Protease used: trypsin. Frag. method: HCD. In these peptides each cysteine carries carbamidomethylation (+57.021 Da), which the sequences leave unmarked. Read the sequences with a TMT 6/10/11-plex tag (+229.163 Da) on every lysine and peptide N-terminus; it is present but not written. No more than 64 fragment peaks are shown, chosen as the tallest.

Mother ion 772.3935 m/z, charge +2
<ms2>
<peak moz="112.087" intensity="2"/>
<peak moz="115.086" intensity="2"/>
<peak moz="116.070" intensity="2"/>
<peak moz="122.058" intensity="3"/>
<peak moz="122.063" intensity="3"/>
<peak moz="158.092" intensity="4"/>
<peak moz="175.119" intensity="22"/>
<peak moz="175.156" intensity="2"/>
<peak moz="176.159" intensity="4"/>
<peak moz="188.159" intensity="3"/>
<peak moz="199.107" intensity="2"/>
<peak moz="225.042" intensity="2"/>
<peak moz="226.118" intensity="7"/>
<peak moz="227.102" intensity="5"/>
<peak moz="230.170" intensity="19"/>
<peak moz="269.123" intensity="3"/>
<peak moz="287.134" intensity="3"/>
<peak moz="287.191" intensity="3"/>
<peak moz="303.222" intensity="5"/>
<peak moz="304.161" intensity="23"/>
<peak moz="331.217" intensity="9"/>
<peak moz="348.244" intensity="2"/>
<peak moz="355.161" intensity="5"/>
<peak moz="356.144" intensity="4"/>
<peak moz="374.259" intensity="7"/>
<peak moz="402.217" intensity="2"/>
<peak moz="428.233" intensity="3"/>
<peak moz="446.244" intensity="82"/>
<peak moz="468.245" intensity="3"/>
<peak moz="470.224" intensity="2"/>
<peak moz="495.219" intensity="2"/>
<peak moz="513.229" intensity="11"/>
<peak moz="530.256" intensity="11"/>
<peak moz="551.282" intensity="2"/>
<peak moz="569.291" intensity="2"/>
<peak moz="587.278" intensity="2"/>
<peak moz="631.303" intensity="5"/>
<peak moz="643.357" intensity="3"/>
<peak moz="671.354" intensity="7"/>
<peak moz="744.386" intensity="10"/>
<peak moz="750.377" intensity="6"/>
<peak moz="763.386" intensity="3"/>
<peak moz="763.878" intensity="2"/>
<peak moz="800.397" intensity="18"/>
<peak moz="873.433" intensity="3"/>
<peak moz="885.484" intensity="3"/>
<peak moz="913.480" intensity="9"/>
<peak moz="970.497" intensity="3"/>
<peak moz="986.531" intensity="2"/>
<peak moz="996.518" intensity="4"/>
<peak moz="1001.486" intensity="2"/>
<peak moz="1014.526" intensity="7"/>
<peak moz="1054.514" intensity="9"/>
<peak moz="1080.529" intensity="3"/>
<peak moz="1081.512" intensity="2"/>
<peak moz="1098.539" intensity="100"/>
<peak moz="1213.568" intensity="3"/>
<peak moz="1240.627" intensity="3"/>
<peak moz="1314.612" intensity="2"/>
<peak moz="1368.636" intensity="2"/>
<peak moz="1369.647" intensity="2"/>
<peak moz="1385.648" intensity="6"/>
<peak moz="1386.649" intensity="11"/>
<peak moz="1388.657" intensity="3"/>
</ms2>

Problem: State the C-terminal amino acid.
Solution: Arginine, i.e. R.

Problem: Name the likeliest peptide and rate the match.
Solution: TDPQELTPEER (near certain, 99%)

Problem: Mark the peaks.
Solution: 112.09: imm. R-NH3, 158.09: y1-NH3, 175.12: y1, 199.11: internal TP, 226.12: internal PQ, 227.10: internal PE, 230.17: cleaved tag, 287.13: y2-NH3, 303.22: a1, 304.16: y2, 331.22: b1, 355.16: internal PQE, 356.14: internal PEE, 428.23: b2-H2O, 446.24: b2, 468.25: internal PQEL, 513.23: y4-NH3, 530.26: y4, 569.29: internal PQELT, 631.30: y5, 643.36: a4, 671.35: b4, 744.39: y6, 763.39: p-H2O 2+, 763.88: p-NH3 2+, 800.40: b5, 873.43: y7, 885.48: a6, 913.48: b6, 986.53: a7, 996.52: b7-H2O, 1001.49: y8, 1014.53: b7, 1080.53: y9-H2O, 1081.51: y9-NH3, 1098.54: y9, 1213.57: y10, 1240.63: b9

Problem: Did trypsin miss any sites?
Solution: None.